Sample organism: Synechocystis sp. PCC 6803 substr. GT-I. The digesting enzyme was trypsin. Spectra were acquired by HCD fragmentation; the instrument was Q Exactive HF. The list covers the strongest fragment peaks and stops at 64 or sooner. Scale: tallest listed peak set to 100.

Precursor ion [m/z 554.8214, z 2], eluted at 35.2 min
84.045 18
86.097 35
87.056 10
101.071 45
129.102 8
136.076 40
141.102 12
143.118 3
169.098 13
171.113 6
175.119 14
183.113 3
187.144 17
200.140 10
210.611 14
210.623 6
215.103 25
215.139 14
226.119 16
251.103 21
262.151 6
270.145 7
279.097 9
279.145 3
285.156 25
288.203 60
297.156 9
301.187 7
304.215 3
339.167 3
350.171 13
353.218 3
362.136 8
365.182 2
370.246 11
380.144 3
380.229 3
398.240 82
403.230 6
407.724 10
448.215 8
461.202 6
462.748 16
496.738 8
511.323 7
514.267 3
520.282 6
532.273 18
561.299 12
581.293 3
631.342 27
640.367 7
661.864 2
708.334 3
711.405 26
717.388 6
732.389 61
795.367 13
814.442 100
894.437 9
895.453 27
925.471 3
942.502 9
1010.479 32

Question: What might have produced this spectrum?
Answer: LGNIAEIPPGK
Assignment confidence: high, 99%

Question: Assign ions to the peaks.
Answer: 301.187: y3, 511.323: y5, 640.367: y6, 171.113: b2, 285.156: b3, 398.240: b4, 711.405: b7, 129.102: y1-H2O, 380.229: b4-H2O, 581.293: b6-NH3, 143.118: a2, 370.246: a4, 84.045: immonium E-H2O, 86.097: immonium L/I, 87.056: immonium N